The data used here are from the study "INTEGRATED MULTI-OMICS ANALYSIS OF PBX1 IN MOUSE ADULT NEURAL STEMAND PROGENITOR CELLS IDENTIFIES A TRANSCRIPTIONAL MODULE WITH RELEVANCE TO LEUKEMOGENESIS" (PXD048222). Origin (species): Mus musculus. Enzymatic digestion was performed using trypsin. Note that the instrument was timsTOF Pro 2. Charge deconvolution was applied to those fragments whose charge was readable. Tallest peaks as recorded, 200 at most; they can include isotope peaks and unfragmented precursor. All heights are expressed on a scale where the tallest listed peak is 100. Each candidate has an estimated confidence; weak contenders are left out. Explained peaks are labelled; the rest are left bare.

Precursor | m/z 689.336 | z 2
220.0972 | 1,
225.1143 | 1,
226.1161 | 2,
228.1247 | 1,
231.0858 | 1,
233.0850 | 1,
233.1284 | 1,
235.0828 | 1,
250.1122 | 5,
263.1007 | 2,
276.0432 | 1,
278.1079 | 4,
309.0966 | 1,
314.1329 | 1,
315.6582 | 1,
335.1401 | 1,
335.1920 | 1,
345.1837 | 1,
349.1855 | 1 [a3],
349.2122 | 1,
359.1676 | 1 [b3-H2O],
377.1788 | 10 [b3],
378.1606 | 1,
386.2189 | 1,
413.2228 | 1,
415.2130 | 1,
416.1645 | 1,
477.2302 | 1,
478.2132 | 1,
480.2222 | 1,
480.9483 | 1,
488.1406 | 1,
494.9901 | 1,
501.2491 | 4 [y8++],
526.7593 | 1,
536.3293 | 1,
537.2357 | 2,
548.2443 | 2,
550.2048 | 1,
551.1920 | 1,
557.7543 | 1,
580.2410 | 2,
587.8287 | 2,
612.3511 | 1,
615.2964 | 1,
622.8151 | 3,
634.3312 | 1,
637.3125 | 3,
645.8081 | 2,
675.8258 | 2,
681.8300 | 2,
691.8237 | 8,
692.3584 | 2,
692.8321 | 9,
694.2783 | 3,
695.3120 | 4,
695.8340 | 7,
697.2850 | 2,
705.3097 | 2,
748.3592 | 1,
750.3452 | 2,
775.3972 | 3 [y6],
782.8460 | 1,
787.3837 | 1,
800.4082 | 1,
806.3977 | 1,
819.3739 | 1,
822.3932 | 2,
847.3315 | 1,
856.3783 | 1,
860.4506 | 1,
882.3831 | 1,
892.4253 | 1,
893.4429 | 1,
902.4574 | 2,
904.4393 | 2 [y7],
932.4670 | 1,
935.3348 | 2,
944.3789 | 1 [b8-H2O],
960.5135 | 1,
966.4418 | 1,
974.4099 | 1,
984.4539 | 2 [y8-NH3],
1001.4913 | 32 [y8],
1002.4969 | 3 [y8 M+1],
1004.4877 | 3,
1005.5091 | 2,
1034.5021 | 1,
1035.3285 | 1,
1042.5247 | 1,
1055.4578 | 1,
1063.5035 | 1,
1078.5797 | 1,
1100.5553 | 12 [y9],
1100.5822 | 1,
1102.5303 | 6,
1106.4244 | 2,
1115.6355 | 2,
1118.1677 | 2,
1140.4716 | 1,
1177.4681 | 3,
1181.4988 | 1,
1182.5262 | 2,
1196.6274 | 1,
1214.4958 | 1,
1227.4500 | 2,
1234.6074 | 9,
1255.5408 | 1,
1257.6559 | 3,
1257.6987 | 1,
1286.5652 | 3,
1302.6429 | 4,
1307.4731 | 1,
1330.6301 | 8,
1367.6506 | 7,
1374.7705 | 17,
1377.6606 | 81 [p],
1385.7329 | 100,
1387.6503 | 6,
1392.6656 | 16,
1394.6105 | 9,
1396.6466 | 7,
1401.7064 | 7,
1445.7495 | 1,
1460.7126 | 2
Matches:
#1 NYVPEDEDLKR (fairly high)
Matched intensity: 29%; Residues whose order the peaks leave open: N1-Y2, D6-R11